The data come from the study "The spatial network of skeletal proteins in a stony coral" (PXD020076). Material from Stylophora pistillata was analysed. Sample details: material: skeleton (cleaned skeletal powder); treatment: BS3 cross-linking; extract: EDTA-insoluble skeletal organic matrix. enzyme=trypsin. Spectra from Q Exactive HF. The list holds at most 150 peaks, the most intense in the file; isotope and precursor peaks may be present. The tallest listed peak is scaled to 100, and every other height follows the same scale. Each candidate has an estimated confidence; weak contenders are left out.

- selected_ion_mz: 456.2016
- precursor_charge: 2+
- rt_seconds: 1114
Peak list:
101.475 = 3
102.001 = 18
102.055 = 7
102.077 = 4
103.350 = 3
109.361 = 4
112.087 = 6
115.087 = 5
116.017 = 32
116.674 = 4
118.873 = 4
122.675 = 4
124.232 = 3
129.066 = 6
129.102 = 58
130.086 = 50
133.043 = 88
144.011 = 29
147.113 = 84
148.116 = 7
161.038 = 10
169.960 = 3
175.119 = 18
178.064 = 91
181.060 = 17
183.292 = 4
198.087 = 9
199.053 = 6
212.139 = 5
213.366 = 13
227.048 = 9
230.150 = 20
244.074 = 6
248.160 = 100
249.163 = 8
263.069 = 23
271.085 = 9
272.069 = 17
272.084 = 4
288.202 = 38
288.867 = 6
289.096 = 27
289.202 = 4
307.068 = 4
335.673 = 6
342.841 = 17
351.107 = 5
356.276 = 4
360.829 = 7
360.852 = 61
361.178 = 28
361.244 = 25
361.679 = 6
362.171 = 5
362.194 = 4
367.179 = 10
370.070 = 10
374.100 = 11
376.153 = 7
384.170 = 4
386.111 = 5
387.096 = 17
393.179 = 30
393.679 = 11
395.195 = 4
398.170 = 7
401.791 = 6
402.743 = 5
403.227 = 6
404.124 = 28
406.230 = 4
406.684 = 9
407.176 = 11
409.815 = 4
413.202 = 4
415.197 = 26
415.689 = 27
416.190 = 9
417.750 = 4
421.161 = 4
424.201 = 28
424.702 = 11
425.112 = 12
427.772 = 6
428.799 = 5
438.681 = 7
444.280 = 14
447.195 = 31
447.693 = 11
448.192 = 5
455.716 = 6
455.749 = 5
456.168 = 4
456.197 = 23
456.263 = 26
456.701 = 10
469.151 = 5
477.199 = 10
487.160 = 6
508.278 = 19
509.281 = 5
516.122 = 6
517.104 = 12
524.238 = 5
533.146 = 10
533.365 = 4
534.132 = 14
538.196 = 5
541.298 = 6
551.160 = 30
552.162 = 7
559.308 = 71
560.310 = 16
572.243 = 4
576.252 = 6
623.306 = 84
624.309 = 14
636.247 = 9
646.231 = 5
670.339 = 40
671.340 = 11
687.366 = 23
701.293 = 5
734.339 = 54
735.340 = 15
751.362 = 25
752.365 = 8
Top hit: C[+57.0215]QDM[+15.9949]ITK (0.99)
Modified residues: carbamidomethylation on C1 and oxidation on M4; Molecular formula: C35H62N10O14S2; Calculated mass: 910.3888 Da; Explained intensity: 54%; Bonds covered: 6 of 6; Residues whose order the peaks leave open: none
Ion assignments:
- y1-H2O, 129.102
- y1-NH3, 130.086
- a1, 133.043
- y1, 147.113
- y1 iso1, 148.116
- y2-H2O, 230.150
- y2, 248.160
- y2 iso1, 249.163
- DM[+15.9949] internal, 263.069
- b2-H2O, 271.085
- b2-NH3, 272.069
- b2, 289.096
- y3, 361.244
- M[+15.9949]IT internal, 362.171
- y6-H2O^2+, 367.179
- DM[+15.9949]I internal, 376.153
- b3-H2O, 386.111
- b3-NH3, 387.096
- b3, 404.124
- parent-CH4SO^2+, 424.201
- parent-CH4SO^2+ iso1, 424.702
- y4-CH4SO, 444.280
- parent-H2O^2+, 447.195
- parent-H2O^2+ iso1, 447.693
- parent-H2O^2+ iso2, 448.192
- DM[+15.9949]IT internal, 477.199
- b4-CH4SO, 487.160
- y4, 508.278
- y4 iso1, 509.281
- b4-H2O, 533.146
- b4-NH3, 534.132
- b4, 551.160
- b4 iso1, 552.162
- y5-CH4SO, 559.308
- y5-CH4SO iso1, 560.310
- y5, 623.306
- y5 iso1, 624.309
- b5-H2O, 646.231
- y6-CH4SO, 687.366
- b6-CH4SO, 701.293
- y6-NH3, 734.339
- y6-NH3 iso1, 735.340
- y6, 751.362
- y6 iso1, 752.365